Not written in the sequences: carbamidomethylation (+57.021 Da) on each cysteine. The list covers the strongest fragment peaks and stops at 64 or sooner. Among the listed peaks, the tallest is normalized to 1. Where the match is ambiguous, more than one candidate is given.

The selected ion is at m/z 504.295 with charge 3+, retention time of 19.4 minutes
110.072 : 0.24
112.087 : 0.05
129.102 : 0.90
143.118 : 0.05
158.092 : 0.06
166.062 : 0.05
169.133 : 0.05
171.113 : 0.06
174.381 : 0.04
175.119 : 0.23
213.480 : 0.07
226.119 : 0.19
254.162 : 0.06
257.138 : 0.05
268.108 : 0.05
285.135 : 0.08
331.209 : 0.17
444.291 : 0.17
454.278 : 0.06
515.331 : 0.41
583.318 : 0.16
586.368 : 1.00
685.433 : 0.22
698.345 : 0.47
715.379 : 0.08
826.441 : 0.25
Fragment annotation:
175.119,y1+
331.209,y3+
444.291,y4+
515.331,y5+
586.368,y6+
685.433,y7+
254.162,b2+
454.278,b4+
583.318,b5+
698.345,b6+
826.441,b7+
158.092,y1-NH3+
143.118,int VA-CO
171.113,int VA
112.087,imm(R-NH3)
Top candidate: RPLSEDKVAAIGVR 99%
Modifications: none
Chemical formula: C65H115N21O20
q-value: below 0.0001
From protein: Octanoyltransferase (lipB, A0AAJ5SGS6)
Order not fixed by the main ion series: R1-P2, L3-S4, G12-V13

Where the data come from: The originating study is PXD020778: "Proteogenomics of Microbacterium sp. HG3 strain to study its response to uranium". Biological source: Microbacterium sp. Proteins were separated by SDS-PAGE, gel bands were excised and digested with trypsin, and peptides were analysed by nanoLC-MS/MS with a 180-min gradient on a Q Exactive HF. Sample details: strain: HG3. Proteolytic enzyme: trypsin. Note that the instrument was Q Exactive HF.